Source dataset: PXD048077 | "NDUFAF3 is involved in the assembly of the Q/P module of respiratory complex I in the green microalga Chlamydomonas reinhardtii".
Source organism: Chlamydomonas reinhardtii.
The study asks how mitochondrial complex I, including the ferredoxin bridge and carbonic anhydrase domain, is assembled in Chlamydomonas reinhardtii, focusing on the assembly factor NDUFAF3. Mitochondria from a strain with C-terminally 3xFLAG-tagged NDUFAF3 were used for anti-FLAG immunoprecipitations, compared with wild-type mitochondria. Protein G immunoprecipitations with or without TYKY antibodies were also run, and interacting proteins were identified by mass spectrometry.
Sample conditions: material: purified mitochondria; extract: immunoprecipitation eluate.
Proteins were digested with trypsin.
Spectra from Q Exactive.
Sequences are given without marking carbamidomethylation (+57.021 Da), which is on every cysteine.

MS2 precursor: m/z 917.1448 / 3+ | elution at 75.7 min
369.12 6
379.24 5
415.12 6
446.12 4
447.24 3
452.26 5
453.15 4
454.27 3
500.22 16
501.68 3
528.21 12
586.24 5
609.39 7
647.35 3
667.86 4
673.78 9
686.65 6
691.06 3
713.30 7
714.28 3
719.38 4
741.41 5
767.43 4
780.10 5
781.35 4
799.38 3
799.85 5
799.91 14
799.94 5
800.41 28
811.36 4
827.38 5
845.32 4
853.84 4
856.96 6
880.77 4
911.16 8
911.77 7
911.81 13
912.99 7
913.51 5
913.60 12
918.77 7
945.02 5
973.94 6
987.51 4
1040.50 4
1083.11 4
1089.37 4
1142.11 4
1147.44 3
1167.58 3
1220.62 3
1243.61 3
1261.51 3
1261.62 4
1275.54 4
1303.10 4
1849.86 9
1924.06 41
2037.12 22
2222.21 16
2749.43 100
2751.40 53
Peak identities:
799.91	y13²⁺
912.99	y15²⁺ +LL
1924.06	y16 +V
2037.12	y17 +I
1083.11	y18²⁺ +Q
2222.21	y19 +G
415.12	b4
528.21	b5 +L
713.30	b7 +GQ
1167.58	b21²⁺
500.22	a5
911.16	precursor-H2O³⁺
2749.43	precursor
Candidates:
- (pyro)-QMGDLGQIVLLPELDIRNDDDIKR | 90%
Modified residues: cyclisation to pyroglutamate on the N-terminus
Explained intensity: 44%
Cleavages seen: 8 of 23
From protein: Putative NADH:ubiquinone oxidoreductase 39 kDa subunit (CHLRE_10g434450v5, Q6V506)
Location: 96-119
Taxon: Chlamydomonas reinhardtii
Neutral mass: 2748.413 Da